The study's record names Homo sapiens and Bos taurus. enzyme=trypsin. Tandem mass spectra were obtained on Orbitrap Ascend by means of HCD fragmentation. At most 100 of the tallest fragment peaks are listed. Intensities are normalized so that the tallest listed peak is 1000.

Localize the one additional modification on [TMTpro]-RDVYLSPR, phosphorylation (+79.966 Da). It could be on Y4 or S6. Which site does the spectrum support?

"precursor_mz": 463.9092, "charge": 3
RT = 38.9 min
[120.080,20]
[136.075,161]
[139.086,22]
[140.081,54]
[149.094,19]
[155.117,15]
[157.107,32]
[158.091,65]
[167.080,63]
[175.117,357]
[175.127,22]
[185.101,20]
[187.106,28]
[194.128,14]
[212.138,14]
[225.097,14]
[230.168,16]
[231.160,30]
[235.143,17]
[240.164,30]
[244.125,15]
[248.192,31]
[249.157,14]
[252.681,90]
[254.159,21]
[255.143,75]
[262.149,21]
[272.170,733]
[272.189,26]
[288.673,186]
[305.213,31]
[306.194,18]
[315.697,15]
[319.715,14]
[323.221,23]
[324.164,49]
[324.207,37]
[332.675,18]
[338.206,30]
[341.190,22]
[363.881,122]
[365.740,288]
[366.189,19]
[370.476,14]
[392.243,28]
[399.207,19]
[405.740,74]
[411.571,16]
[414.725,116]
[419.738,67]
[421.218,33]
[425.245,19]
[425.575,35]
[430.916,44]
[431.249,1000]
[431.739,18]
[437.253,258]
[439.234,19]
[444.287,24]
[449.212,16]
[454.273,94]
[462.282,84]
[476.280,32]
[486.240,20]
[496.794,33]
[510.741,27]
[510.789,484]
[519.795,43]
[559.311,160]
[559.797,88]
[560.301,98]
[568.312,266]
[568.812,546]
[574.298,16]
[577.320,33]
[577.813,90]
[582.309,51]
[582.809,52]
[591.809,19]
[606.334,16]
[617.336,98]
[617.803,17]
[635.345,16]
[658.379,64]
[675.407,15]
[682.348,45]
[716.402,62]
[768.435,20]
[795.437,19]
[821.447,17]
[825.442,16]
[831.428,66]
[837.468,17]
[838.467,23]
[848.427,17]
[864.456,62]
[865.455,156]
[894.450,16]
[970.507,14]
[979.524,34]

The evidence from b4^2 at 419.738, b5^2 at 476.280 and b4 at 838.467 fits S6 and not Y4. The modification resides on S6; written in full, [TMTpro]-RDVYLS[Phospho]PR.

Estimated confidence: very high
Peaks accounted for:
| m/z | ion |
|---|---|
| 136.075 | immonium Y |
| 157.107 | y1-H2O |
| 158.091 | y1-NH3 |
| 175.117 | y1 |
| 231.160 | b1^2 |
| 254.159 | y2-H2O |
| 255.143 | y2-NH3 |
| 272.170 | y2 |
| 288.673 | b2^2 |
| 305.213 | whole tag |
| 338.206 | b3^2 |
| 341.190 | y3-H3PO4 |
| 419.738 | b4^2 |
| 431.249 | precursor-H3PO4^3 |
| 454.273 | y4-H3PO4 |
| 476.280 | b5^2 |
| 510.789 | b6-H3PO4^2 |
| 559.311 | b2-NH3 |
| 617.336 | y5-H3PO4 |
| 658.379 | b3-NH3 |
| 675.407 | b3 |
| 716.402 | y6-H3PO4 |
| 821.447 | b4-NH3 |
| 831.428 | y7-H3PO4 |
| 838.467 | b4 |